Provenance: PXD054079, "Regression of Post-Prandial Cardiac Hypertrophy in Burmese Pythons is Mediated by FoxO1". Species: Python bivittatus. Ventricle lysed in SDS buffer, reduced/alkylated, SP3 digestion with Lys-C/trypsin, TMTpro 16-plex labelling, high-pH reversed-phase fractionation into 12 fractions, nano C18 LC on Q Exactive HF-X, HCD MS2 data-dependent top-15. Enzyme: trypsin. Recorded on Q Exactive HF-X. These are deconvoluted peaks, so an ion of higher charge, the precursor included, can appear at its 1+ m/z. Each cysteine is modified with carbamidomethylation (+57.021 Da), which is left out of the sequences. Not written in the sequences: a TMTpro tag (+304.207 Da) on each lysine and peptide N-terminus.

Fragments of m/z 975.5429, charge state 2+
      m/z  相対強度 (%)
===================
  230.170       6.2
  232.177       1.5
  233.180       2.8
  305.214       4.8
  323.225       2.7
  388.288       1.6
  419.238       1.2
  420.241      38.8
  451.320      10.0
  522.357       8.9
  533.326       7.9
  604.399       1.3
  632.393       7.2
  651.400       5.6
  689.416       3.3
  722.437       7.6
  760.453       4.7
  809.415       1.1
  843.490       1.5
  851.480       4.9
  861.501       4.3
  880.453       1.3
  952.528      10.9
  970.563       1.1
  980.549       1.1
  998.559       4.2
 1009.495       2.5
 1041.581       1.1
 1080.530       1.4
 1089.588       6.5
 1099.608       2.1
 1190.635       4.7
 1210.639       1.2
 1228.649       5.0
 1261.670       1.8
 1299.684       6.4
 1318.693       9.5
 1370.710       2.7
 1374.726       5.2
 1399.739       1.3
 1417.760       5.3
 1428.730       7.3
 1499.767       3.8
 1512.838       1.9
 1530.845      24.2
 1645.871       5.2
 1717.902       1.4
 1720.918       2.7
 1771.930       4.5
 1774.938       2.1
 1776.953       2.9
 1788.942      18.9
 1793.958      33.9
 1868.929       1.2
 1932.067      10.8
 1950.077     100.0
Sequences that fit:
#1 N[Deamidated]LVGATHTEAEAK: 99%
Modifications: deamidation on N1
Chemical formula: C72[13C]14H142N18[15N]4O28
Mass error: -0.1 ppm
Matched intensity: 73%
Bond coverage: 12 of 12
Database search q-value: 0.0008
Order not fixed by the main ion series: none
Fragment ions:
1950.077	p
420.241	b(1)
1530.845	y(12)
952.528	y(6)
451.320	y(1)
1318.693	y(10)
522.357	y(2)
533.326	b(2)
722.437	y(4)
1428.730	b(11)
632.393	b(3)
1089.588	y(7)
1299.684	b(10)
651.400	y(3)
1417.760	y(11)
1228.649	b(9)
851.480	y(5)
305.214	cleaved tag
1190.635	y(8)
760.453	b(5)
861.501	b(6)
998.559	b(7)
1499.767	b(12)
689.416	b(4)
1099.608	b(8)
1512.838	y(12)-H2O
1261.670	y(9)
843.490	b(6)-H2O
604.399	a(3)
1399.739	y(11)-H2O
1210.639	b(9)-H2O
970.563	a(7)
980.549	b(7)-H2O